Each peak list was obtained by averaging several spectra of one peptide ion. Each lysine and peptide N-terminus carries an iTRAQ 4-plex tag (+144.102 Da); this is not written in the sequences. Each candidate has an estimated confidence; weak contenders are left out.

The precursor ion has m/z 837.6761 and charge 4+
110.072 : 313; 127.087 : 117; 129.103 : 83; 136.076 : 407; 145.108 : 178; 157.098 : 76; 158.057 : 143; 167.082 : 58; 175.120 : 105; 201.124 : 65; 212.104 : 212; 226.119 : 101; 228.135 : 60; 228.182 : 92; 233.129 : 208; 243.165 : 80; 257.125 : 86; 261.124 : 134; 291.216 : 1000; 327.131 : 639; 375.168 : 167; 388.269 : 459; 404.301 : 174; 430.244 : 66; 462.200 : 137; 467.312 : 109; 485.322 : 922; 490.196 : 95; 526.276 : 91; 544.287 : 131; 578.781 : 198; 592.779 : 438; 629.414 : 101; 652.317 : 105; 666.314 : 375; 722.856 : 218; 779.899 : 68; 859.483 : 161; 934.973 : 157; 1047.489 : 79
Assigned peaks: y1+ +K = 291.216; y2+ +P = 388.269; y3+ +P = 485.322; y3++ = 243.165; y6+ +PYN = 859.483; y6++ = 430.244; b5+ = 544.287; b10+ = 1047.489; b11++ +H = 592.779; b12++ +F = 666.314; b13++ +I = 722.856; y3-H2O+ = 467.312; b5-H2O+ = 526.276; b17-H2O++ = 934.973; PN internal = 212.104; PY-CO internal = 233.129; PY internal = 261.124; PND internal = 327.131; PYN internal = 375.168; PNDY internal = 490.196; imm(H) = 110.072; imm(Y) = 136.076; intact tag = 145.108
Interpretation: GPSGTPYEGGHFILDITIPNDYPYNPPK, high
Mods: only the fixed ones; Calculated monoisotopic mass: 3346.6754 Da; Intensity explained: 79%; Cleavages seen: 9 of 27; Order not fixed by the main ion series: G1-T5, P6-G10, L14-Y22, P23-N25

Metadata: Biological source: Plasmodium falciparum. MS2 fragmentation method: HCD.